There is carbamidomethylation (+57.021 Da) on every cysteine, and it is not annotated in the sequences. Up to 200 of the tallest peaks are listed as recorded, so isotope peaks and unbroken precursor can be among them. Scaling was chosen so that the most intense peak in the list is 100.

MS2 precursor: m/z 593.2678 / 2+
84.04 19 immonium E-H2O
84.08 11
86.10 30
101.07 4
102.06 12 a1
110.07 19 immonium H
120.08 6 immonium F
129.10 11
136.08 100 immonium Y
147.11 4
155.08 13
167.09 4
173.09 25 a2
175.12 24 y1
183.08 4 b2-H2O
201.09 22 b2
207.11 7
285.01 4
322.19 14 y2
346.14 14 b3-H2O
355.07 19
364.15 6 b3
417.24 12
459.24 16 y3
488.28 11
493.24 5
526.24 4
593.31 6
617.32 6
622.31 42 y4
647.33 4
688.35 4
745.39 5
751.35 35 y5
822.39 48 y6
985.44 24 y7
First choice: EAYAEYHFR
Confidence: firm
PTMs: none | Molecular formula: C55H72N14O16 | Precursor mass error: -3.4 ppm | Explained intensity: 72% | Bond coverage: 7 of 8 | Order taken from the database: E1-A2

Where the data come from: Proteolysis was carried out with trypsin. The mass spectrometer was Q Exactive Plus.